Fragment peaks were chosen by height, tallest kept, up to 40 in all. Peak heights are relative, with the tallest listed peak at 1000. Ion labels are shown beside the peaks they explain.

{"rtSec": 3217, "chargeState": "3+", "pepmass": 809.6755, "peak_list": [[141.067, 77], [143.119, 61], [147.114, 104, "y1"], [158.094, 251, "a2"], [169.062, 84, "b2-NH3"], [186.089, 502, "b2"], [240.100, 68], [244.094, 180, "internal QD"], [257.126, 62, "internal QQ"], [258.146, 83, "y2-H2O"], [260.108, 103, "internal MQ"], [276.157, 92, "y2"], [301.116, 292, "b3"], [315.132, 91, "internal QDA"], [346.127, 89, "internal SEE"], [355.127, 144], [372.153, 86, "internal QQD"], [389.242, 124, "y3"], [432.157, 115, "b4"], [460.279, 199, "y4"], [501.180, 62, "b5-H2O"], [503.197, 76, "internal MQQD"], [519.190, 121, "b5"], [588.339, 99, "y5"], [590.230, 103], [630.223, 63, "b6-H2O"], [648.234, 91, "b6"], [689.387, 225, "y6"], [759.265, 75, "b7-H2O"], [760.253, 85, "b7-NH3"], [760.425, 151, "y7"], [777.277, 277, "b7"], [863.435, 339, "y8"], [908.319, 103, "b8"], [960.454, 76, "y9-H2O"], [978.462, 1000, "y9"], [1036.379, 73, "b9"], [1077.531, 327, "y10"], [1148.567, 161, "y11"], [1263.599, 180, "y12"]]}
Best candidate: NADMSEEMQQDAVDCATQALEK
Conf.: very strong
Modified residues: none; Calculated monoisotopic mass: 2426.0036 Da; Error: +0.4 ppm; Bonds covered: 20 of 21; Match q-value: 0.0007; Source protein: Dynein light chain (LOC113495657, A0A7E5VPP9); Location: 41-62; Organism: Trichoplusia ni; Observed mass: 2426.005 Da; Order not fixed by the main ion series: N1-A2

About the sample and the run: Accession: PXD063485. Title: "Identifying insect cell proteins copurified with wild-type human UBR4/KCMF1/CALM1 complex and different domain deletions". Sample from Trichoplusia ni. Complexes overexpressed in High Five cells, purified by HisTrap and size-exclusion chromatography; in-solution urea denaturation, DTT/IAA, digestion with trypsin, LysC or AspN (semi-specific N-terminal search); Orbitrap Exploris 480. Sample details: strain: High Five cells; material: purified recombinant human UBR4/KCMF1/CALM1 complex with copurified insect proteins; extract: HisTrap affinity and size-exclusion purification. Proteolytic enzyme: trypsin. The instrument was Orbitrap Exploris 480, and the fragmentation method was HCD.